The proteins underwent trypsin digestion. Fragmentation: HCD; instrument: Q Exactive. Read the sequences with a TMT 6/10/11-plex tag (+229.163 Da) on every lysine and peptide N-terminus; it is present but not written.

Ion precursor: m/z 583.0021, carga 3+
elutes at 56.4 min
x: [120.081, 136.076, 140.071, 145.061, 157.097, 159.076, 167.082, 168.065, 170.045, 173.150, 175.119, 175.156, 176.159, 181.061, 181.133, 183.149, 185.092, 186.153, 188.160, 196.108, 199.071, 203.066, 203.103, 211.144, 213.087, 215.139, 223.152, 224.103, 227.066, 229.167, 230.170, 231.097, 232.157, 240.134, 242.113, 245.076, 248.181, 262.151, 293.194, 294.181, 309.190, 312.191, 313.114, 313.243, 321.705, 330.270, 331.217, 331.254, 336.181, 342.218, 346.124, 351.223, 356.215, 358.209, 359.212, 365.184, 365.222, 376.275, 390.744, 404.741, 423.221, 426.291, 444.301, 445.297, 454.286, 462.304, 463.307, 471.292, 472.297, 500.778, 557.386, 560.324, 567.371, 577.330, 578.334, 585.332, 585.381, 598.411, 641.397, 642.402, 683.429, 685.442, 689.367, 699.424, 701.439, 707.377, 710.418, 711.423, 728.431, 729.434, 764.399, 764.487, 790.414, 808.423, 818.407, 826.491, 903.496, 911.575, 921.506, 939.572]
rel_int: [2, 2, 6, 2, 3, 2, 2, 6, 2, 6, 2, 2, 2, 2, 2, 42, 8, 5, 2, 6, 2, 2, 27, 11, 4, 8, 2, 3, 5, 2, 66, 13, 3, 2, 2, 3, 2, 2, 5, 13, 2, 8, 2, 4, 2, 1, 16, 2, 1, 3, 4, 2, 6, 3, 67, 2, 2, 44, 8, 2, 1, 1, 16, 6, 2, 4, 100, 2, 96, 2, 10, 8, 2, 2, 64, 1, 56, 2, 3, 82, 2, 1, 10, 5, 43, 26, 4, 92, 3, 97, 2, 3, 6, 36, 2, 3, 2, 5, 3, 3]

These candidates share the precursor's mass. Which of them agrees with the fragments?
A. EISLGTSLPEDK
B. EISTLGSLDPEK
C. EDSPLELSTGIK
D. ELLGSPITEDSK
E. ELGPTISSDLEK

D: ELLGSPITEDSK.

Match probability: 99%
Interpreted peaks:
| m/z | ion |
|---|---|
| 376.275 | y1 |
| 463.307 | y2 |
| 232.157 | y2²⁺ |
| 578.334 | y3 |
| 707.377 | y4 |
| 808.423 | y5 |
| 921.506 | y6 |
| 359.212 | b1 |
| 472.297 | b2 |
| 585.381 | b3 |
| 642.402 | b4 |
| 729.434 | b5 |
| 826.491 | b6 |
| 939.572 | b7 |
| 445.297 | y2-H2O |
| 223.152 | y2-H2O²⁺ |
| 560.324 | y3-H2O |
| 689.367 | y4-H2O |
| 790.414 | y5-H2O |
| 903.496 | y6-H2O |
| 500.778 | y7-H2O²⁺ |
| 454.286 | b2-H2O |
| 567.371 | b3-H2O |
| 711.423 | b5-H2O |
| 331.217 | a1 |
| 444.301 | a2 |
| 557.386 | a3 |
| 701.439 | a5 |
| 911.575 | a7 |
| 577.330 | precursor-NH3³⁺ |
| 145.061 | int. GS |
| 157.097 | int. SP-CO |
| 167.082 | int. SP-H2O |
| 183.149 | int. PI-CO |
| 185.092 | int. SP |
| 203.066 | int. DS |
| 203.103 | int. TE-CO |
| 211.144 | int. PI |
| 213.087 | int. TE-H2O |
| 215.139 | int. IT |
| 224.103 | int. GSP-H2O |
| 227.066 | int. ED-H2O |
| 231.097 | int. TE |
| 242.113 | int. GSP |
| 245.076 | int. ED |
| 294.181 | int. PIT-H2O |
| 312.191 | int. PIT |
| 346.124 | int. TED |
| 230.170 | tag ion |